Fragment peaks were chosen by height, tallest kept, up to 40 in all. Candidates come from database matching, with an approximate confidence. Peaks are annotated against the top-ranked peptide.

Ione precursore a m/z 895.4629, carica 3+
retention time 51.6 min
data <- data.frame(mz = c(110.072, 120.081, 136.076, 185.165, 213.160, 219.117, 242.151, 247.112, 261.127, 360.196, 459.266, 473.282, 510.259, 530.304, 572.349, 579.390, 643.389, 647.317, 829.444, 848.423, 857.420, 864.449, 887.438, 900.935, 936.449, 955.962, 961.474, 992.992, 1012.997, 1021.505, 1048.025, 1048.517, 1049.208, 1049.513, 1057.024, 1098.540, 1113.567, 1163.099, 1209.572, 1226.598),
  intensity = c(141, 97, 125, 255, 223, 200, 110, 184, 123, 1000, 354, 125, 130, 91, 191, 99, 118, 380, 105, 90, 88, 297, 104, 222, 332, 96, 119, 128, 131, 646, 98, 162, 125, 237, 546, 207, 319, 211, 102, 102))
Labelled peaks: 510.26 = y5 | 647.32 = y6 +H | 961.47 = y9 +NTV | 1098.54 = y10 +H | 1226.60 = y11 +Q | 857.42 = y16²⁺ | 900.94 = y17²⁺ +S | 936.45 = y18²⁺ +A | 992.99 = y19²⁺ +L | 1021.51 = y20²⁺ +G | 1057.02 = y21²⁺ +A | 1113.57 = y22²⁺ +L | 1163.10 = y23²⁺ +V | 213.16 = b2 +VL | 360.20 = b3 +M[Oxidation] | 459.27 = b4 +V | 572.35 = b5 +L | 643.39 = b6 +A | 1209.57 = y11-NH3 | 1013.00 = y20-NH3²⁺ | 1048.03 = y21-H2O²⁺ | 1048.52 = y21-NH3²⁺ | 579.39 = b6-CH4SO | 185.17 = a2 | 219.12 = int M[Oxidation]V-CO | 242.15 = int IQ | 247.11 = int M[Oxidation]V | 261.13 = int LM[Oxidation] | 473.28 = int LM[Oxidation]VL | 110.07 = Imm-H | 136.08 = Imm-Y
Match: VLM[Oxidation]VLAGLASSTADIQHNTVHYGSAL
Estimated confidence: 0.99
Mods: oxidation on M3; Chemical formula: C117H190N32O38S; Mass error: +1.1 ppm; Backbone bonds with an ion: 14 of 25; Protein's organism: Homo sapiens; Residues whose order the peaks leave open: V1-L2, S11-I15, N18-V20, Y22-L26

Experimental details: Taxon: Homo sapiens. The fragments were produced by HCD.